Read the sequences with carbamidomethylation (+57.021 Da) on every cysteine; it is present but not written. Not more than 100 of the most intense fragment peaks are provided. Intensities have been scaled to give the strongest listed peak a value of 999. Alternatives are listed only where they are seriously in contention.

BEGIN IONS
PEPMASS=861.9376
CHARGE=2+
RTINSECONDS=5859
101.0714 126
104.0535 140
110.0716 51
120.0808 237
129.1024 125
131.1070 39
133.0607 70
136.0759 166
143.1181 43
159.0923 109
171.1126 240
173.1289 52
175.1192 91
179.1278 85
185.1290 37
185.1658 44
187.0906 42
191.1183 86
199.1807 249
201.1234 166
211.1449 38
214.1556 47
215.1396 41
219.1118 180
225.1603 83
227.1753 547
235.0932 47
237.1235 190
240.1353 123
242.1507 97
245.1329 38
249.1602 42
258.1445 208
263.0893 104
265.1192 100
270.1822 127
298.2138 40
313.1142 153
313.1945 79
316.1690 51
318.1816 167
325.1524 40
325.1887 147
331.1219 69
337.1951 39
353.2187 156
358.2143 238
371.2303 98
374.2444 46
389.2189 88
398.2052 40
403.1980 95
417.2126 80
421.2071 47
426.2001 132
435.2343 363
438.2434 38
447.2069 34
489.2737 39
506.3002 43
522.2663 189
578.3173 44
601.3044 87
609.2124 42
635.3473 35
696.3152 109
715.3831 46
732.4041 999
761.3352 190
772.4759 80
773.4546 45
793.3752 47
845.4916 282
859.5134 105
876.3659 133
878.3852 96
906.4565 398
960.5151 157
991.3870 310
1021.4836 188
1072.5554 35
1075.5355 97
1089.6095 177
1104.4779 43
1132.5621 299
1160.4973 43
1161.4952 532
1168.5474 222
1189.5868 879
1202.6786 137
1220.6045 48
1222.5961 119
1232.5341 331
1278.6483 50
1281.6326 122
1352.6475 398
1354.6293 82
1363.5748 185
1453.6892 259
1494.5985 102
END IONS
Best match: IGVTYGGDDIPLSPYR
Probability: 99%
PTMs: none
Molecular formula: C78H119N19O25
Monoisotopic mass: 1721.8625 Da
Explained intensity: 38%
Bonds covered: 13 of 15
Protein: Filamin-B (FLNB, O75369)
Position in protein: 1590-1605
Measured neutral mass: 1721.861 Da
Residues whose order the peaks leave open: I1-G2, P14-Y15
Ions assigned:
136.0759 → immonium Y
143.1181 → a_2
171.1126 → b_2
175.1192 → y_1
240.1353 → int. GVT-H2O
258.1445 → int. GVT
270.1822 → b_3
353.2187 → b_4-H2O
371.2303 → b_4
421.2071 → int. GVTY
435.2343 → y_3
522.2663 → y_4
635.3473 → y_5
715.3831 → y_6-NH3
732.4041 → y_6
845.4916 → y_7
878.3852 → b_9
960.5151 → y_8
1075.5355 → y_9
1132.5621 → y_10
1189.5868 → y_11
1352.6475 → y_12
1453.6892 → y_13

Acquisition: Source species: Homo sapiens. Conditions of this sample: strain: primary HUVEC; material: umbilical vein endothelial cells; mixed conditions: Rickettsia conorii infected vs LPS stimulated. Dissociation method: HCD.